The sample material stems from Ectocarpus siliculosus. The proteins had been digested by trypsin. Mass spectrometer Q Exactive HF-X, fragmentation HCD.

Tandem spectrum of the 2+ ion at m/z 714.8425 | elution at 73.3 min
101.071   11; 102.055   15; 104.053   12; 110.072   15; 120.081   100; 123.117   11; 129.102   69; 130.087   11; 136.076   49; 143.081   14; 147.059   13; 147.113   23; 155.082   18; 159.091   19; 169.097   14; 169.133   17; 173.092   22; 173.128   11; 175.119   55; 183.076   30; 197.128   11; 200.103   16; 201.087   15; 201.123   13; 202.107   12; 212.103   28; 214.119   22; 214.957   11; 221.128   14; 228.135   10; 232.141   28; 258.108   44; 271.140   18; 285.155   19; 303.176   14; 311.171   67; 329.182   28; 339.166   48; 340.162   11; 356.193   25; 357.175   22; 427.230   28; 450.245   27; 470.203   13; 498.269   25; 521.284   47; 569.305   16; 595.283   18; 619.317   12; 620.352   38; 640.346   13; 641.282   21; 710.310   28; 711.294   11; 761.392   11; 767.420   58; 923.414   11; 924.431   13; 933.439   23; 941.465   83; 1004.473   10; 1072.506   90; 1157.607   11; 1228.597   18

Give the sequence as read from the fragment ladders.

In neutral form, the 2+ precursor at m/z 714.8425 has a mass of 1427.670 Da.

Start at 19.018 (water plus a proton) and follow the y series from the C-terminus:
y1 175.119: +156.101 = R
y2 303.176: +128.057 = Q
y3 450.245: +147.069 = F
y4 521.284: +71.039 = A
y5 620.352: +99.068 = V
y6 767.420: +147.068 = F
y 941.465: +174.045 = tentatively S + S
y 1072.506: +131.041 = M
y 1228.597: +156.091 = possibly R, or G + V
Spacing between the final y ion and MH+: 200.08 = possibly A + E

Series: b; read from: N-terminus; start: a proton (1.007):
b2 201.087: +200.080 = possibly A + E
b3 258.108: +57.021 = G
b4 357.175: +99.067 = V

Result: <200.080>GVM<174.045>FVAFQR, incomplete where a mass is shown.

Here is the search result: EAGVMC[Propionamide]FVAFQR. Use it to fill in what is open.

200.080 = EA (calculated 200.080)
174.045 = C[Propionamide] (calculated 174.046)
The whole peptide comes to 1427.669 Da, against 1427.670 measured.

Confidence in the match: 90%
Ion assignments:
immonium Q 101.07
a(1) 102.06
immonium M 104.05
immonium F 120.08
a(2) 173.09
y(1) 175.12
b(2)-H2O 183.08
b(2) 201.09
int(AGV) 228.14
b(3) 258.11
y(2) 303.18
a(4) 329.18
b(4)-H2O 339.17
b(4) 357.18
y(3) 450.25
b(5)-H2O 470.20
y(4) 521.28
y(5) 620.35
y(6) 767.42
y(7)-NH3 924.43
y(7) 941.47
y(8) 1072.51
y(10) 1228.60